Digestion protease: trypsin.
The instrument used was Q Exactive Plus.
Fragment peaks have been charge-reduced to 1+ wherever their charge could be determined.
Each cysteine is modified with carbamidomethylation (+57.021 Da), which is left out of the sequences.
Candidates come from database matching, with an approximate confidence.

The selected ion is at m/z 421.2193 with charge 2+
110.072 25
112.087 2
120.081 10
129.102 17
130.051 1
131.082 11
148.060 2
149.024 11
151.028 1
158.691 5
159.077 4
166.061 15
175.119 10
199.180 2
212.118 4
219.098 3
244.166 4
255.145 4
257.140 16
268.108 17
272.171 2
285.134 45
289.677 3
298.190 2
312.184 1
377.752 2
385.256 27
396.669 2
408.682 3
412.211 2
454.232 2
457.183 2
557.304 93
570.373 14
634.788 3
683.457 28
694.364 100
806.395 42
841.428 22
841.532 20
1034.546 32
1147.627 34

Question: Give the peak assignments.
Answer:
110.072,Imm-H
112.087,Imm-R-NH3
120.081,Imm-F
175.119,y1
255.145,y2-NH3
257.140,a2
272.171,y2
285.134,b2
385.256,y3
412.211,parent-H2O++
457.183,b4
557.304,y5
694.364,y6
841.428,parent

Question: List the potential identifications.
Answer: FHGDIPR
Assignment confidence: 0.98
Close rivals: -

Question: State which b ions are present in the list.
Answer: b2 and b4.

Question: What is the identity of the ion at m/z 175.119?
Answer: m/z 175.119 is y1: the last residue (R), charge 1+.

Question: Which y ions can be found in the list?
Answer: y1, y2, y3, y5 and y6.

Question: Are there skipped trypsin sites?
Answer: It has none.